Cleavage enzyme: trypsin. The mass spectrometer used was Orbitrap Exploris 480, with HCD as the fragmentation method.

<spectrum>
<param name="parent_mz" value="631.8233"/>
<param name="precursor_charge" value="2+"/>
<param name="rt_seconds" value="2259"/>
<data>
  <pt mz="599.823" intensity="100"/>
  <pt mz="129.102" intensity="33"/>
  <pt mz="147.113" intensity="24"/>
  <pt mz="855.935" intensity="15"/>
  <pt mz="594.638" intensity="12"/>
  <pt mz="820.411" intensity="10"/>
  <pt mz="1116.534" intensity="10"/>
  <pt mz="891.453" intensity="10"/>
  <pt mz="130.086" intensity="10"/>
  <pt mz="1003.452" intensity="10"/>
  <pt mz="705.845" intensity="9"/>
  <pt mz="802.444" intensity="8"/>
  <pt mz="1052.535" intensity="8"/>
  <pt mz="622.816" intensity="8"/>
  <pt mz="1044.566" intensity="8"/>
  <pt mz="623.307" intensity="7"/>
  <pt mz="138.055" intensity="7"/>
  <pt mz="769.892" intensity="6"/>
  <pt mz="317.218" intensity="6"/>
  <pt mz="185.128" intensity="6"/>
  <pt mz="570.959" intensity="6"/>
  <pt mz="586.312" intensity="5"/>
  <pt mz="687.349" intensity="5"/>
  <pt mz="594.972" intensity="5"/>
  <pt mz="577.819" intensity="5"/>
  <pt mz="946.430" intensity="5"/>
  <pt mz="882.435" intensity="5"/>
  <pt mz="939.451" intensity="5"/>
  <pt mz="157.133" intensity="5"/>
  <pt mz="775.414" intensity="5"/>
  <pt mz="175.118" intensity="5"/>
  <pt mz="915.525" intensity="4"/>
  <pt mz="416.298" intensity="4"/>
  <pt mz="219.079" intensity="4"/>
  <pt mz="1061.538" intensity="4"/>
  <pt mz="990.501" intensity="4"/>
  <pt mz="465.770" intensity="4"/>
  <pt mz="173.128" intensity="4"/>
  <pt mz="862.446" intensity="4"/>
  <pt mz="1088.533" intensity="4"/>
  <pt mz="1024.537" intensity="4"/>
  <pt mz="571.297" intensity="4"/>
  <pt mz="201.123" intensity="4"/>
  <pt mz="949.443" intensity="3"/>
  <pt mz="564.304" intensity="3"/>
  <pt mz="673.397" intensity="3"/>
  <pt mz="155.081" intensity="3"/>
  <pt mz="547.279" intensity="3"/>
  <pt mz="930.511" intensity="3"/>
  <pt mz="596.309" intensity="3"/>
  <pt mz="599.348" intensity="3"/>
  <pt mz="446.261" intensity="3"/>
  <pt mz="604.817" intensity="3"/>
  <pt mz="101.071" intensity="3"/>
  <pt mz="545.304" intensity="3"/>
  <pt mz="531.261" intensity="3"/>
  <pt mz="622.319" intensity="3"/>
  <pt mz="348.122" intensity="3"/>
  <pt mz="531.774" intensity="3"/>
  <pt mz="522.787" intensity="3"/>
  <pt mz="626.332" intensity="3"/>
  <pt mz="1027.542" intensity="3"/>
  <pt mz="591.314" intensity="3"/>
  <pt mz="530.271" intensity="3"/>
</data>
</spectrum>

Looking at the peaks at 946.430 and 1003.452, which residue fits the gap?
It works out to 57.022, which fits glycine (G) (residue mass 57.021).

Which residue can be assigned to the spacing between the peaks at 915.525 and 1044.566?
The observed gap, 129.041, agrees with the residue mass of glutamate (E), 129.043.

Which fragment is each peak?
| m/z | ion |
|---|---|
| 129.102 | y1-H2O |
| 130.086 | y1-NH3 |
| 147.113 | y1 |
| 155.081 | b2-CH4SO |
| 219.079 | b2 |
| 317.218 | y3 |
| 348.122 | b3 |
| 446.261 | y4 |
| 522.787 | y9²⁺ |
| 564.304 | y10-CH4SO²⁺ |
| 596.309 | y10²⁺ |
| 599.823 | p-CH4SO²⁺ |
| 622.816 | p-H2O²⁺ |
| 623.307 | p-NH3²⁺ |
| 802.444 | y7 |
| 882.435 | b8-CH4SO |
| 915.525 | y8 |
| 939.451 | b9-CH4SO |
| 946.430 | b8 |
| 1003.452 | b9 |
| 1027.542 | y9-NH3 |
| 1044.566 | y9 |
| 1052.535 | b10-CH4SO |
| 1088.533 | a10 |
| 1116.534 | b10 |

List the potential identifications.
1. AM(ox)ELAREEGIK (99%)

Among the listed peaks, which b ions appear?
b2, b3, b8, b9 and b10.